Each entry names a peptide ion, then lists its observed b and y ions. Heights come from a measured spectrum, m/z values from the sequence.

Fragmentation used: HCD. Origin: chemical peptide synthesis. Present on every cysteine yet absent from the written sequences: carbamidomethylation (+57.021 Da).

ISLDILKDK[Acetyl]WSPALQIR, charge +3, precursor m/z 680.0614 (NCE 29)
mz 175.119 intens 6 <y1>; mz 201.123 intens 30 <b2>; mz 288.203 intens 3 <y2>; mz 314.207 intens 2 <b3>; mz 349.221 intens 36 <y6^2>; mz 392.737 intens 8 <y7^2>
mz 416.262 intens 9 <y3>; mz 429.234 intens 20 <b4>; mz 529.346 intens 11 <y4>; mz 542.318 intens 9 <b5>; mz 600.383 intens 12 <y5>; mz 627.858 intens 2 <b10^2>
mz 655.403 intens 2 <b6>; mz 671.374 intens 8 <b11^2>; mz 692.391 intens 20 <y11^2>; mz 697.436 intens 100 <y6>; mz 748.933 intens 22 <y12^2>; mz 755.419 intens 4 <b13^2>
mz 784.468 intens 45 <y7>; mz 805.475 intens 15 <y13^2>; mz 862.988 intens 30 <y14^2>; mz 898.524 intens 2 <b8>; mz 919.530 intens 32 <y15^2>; mz 963.046 intens 37 <y16^2>
mz 970.547 intens 18 <y8>; mz 1068.630 intens 10 <b9>; mz 1140.652 intens 6 <y9>; mz 1254.709 intens 2 <b10>; mz 1255.679 intens 13 <y10>; mz 1341.741 intens 3 <b11>
mz 1383.774 intens 5 <y11>; mz 1496.858 intens 1 <y12>

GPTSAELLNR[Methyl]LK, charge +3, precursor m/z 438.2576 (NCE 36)
mz 147.113 intens 34 <y1>; mz 155.081 intens 38 <b2>; mz 256.129 intens 4 <b3>; mz 260.197 intens 4 <y2>; mz 329.224 intens 8 <y5^2>; mz 385.766 intens 14 <y6^2>
mz 430.314 intens 10 <y3>; mz 450.287 intens 3 <y7^2>; mz 485.806 intens 12 <y8^2>; mz 529.322 intens 26 <y9^2>; mz 544.357 intens 77 <y4>; mz 579.846 intens 9 <y10^2>
mz 657.441 intens 100 <y5>; mz 770.525 intens 67 <y6>; mz 899.567 intens 36 <y7>; mz 970.604 intens 26 <y8>; mz 1057.636 intens 9 <y9>

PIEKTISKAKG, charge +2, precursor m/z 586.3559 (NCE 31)
mz 204.134 intens 57 <y2>; mz 211.144 intens 51 <b2>; mz 275.171 intens 21 <y3>; mz 340.187 intens 55 <b3>; mz 403.266 intens 15 <y4>; mz 468.282 intens 16 <b4>
mz 481.287 intens 31 <y9^2>; mz 490.298 intens 17 <y5>; mz 537.830 intens 33 <y10^2>; mz 548.840 intens 100 <b10^2>; mz 569.329 intens 16 <b5>; mz 603.382 intens 16 <y6>
mz 704.430 intens 40 <y7>; mz 832.525 intens 34 <y8>; mz 961.568 intens 62 <y9>; mz 968.578 intens 47 <b9>

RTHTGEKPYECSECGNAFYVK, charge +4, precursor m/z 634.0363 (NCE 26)
mz 147.113 intens 27 <y1>; mz 198.111 intens 3 <b3^2>; mz 246.181 intens 16 <y2>; mz 248.635 intens 3 <b4^2>; mz 258.156 intens 3 <b2>; mz 341.667 intens 4 <b6^2>
mz 371.200 intens 6 <y6^2>; mz 395.215 intens 13 <b3>; mz 405.714 intens 6 <b7^2>; mz 409.245 intens 29 <y3>; mz 453.875 intens 20 <b11^3>; mz 479.726 intens 37 <y8^2>
mz 482.886 intens 16 <b12^3>; mz 496.263 intens 5 <b4>; mz 525.900 intens 39 <b13^3>; mz 535.773 intens 7 <b9^2>; mz 544.247 intens 6 <y9^2>; mz 556.313 intens 29 <y4>
mz 579.244 intens 13 <b14^3>; mz 600.294 intens 26 <b10^2>; mz 627.350 intens 28 <y5>; mz 636.265 intens 11 <b16^3>; mz 659.944 intens 23 <b17^3>; mz 660.954 intens 4 <y16^3>
mz 667.779 intens 5 <y11^2>; mz 680.309 intens 47 <b11^2>; mz 682.327 intens 14 <b6>; mz 723.825 intens 59 <b12^2>; mz 741.393 intens 26 <y6>; mz 788.346 intens 98 <b13^2>
mz 796.344 intens 5 <b20^3>; mz 798.414 intens 89 <y7>; mz 810.422 intens 6 <b7>; mz 868.362 intens 10 <b14^2>; mz 896.872 intens 13 <b15^2>; mz 953.894 intens 13 <b16^2>
mz 958.445 intens 100 <y8>; mz 989.413 intens 16 <b17^2>; mz 1062.947 intens 13 <b18^2>; mz 1087.488 intens 15 <y9>; mz 1144.478 intens 3 <b19^2>; mz 1174.520 intens 6 <y10>